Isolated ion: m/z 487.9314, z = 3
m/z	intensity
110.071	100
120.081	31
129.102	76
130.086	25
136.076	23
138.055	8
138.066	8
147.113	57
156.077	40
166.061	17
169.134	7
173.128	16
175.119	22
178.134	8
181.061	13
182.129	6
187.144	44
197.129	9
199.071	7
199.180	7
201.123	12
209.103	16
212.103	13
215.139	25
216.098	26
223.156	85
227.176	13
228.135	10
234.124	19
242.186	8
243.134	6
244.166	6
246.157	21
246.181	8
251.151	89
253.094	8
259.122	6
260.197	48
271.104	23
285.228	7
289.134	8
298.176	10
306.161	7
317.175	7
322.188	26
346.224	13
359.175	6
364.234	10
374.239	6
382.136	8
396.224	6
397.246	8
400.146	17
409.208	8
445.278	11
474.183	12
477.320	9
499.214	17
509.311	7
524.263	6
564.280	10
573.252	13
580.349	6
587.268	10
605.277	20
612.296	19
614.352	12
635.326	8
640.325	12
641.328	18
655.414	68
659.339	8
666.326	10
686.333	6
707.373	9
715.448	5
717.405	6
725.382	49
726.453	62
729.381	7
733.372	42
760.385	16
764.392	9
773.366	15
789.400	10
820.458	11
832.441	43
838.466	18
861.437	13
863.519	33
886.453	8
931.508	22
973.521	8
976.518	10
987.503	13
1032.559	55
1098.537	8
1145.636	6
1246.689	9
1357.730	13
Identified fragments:
147.113	y1
260.197	y2
605.277	y5
733.372	y6
832.441	y7
931.508	y8
1032.559	y9
1145.636	y10
1246.689	y11
216.098	b2
129.102	y1-H2O
130.086	y1-NH3
242.186	y2-H2O
587.268	y5-H2O
1357.730	y12-NH3
199.071	b2-NH3
474.183	internal KDDD
Top candidate: SQTLTVVKDDDIK, probability 99%
Chemical formula: C62H108N16O24 | Matched intensity: 25% | Backbone bonds with an ion: 9 of 12 | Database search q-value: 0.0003 | Residues the ladder does not order: S1-Q2

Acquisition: Enzyme: trypsin. Data were collected on Orbitrap Exploris 480.